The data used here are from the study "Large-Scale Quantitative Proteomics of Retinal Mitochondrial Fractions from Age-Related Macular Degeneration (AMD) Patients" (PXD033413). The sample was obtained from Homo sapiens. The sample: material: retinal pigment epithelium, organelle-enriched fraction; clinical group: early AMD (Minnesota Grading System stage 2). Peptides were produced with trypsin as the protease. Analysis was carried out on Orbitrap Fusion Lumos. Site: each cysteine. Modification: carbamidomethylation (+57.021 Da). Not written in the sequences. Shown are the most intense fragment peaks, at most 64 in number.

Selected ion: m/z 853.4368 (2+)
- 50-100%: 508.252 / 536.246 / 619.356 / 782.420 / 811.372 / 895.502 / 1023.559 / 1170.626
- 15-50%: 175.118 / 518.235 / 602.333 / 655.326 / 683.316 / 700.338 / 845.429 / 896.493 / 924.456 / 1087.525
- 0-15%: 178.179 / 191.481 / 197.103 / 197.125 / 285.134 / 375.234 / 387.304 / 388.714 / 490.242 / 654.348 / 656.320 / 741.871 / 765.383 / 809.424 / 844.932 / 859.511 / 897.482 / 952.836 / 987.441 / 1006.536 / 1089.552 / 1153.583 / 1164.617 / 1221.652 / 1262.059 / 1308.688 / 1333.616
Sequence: (pyro)-QLSSHFQIYPFSLR
Match probability: 99%
Modified residues: cyclisation to pyroglutamate on the N-terminus
Molecular formula: C81H116N20O21
Monoisotopic mass: 1704.8624 Da
Precursor mass error: -2.0 ppm
Cleavages seen: 8 of 13
Residues the ladder does not order: Q1-S4, P10-F11, S12-L13
Assignments:
| m/z | ion |
|---|---|
| 175.12 | y1 |
| 285.13 | internal HF |
| 375.23 | y3 |
| 508.25 | a5 |
| 518.24 | b5-H2O |
| 536.25 | b5 |
| 602.33 | y5-NH3 |
| 619.36 | y5 |
| 654.35 | y10^2 |
| 683.32 | b6 |
| 782.42 | y6 |
| 811.37 | b7 |
| 844.93 | parent-NH3^2 |
| 845.43 | parent-NH3^2 M+1 |
| 895.50 | y7 |
| 924.46 | b8 |
| 1006.54 | y8-NH3 |
| 1023.56 | y8 |
| 1087.53 | b9 |
| 1170.63 | y9 |